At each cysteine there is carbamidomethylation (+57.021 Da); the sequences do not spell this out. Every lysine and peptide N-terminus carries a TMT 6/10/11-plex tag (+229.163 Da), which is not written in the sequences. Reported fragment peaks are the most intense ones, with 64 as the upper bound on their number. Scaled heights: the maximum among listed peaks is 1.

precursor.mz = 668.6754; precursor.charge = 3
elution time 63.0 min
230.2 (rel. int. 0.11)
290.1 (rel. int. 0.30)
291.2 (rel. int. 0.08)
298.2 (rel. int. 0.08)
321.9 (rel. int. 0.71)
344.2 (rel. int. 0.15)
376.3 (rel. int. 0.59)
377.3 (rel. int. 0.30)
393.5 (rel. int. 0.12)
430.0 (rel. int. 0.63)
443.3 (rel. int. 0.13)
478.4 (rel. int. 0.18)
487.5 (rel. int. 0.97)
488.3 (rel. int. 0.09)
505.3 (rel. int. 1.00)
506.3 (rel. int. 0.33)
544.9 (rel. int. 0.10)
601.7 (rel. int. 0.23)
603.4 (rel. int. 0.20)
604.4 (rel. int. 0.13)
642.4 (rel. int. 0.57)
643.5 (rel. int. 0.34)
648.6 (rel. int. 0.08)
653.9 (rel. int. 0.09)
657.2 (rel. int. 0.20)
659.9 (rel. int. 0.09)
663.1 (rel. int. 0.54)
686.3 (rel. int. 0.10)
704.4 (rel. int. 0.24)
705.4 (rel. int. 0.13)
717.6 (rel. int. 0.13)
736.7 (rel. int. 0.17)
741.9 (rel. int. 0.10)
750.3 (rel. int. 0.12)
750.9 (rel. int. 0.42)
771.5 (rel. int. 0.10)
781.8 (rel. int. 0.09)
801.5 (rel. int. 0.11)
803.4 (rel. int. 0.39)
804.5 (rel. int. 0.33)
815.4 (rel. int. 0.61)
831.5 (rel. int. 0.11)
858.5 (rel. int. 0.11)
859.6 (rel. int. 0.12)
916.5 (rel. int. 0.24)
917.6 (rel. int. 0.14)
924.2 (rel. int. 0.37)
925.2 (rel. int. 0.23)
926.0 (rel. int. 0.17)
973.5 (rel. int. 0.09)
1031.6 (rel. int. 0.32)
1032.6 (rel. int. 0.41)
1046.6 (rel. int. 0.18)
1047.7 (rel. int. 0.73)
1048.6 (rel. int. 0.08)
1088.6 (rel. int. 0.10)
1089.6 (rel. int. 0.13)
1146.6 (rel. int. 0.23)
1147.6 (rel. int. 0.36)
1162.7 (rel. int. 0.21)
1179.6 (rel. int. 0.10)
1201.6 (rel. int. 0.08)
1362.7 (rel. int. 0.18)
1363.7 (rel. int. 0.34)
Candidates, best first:
#1 NVCTVLDDSEHEK (confident)
Mods: only the fixed ones
Precursor error: +0.4 ppm
Backbone bonds with an ion: 12 of 12
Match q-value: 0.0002
Protein's organism: Homo sapiens
Order taken from the database: none
Labelled peaks: y1 at 376.3, y2 at 505.3, y3 at 642.4, y3^2 at 321.9, y4 at 771.5, y5 at 858.5, y5^2 at 430.0, y6 at 973.5, y6^2 at 487.5, y7 at 1088.6, y7^2 at 544.9, y8 at 1201.6, y8^2 at 601.7, y11^2 at 781.8, b1 at 344.2, b2 at 443.3, b3 at 603.4, b4 at 704.4, b5 at 803.4, b6 at 916.5, b7 at 1031.6, b8 at 1146.6, b10 at 1362.7, b11^2 at 750.3, y6-18^2 at 478.4, b4-18 at 686.3, prec-18^3 at 663.1, y2 M+1 at 506.3, b4 M+1 at 705.4, b6 M+1 at 917.6

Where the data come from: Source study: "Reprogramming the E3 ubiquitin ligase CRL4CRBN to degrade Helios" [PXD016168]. Source organism: Homo sapiens. Recorded for this sample: run type: fraction series; strain: Jurkat; material: cells; health: T-cell acute lymphoblastic leukemia cell line; time: 4 hours; tmt channels: vehicle (DMSO) x3, ALV1 1 µM, ALV2 1 µM; fraction: 24. The proteins underwent trypsin digestion. The instrument was Orbitrap Fusion Lumos, and the fragmentation method was CID. The fragment scans are low resolution (about ±0.5 m/z).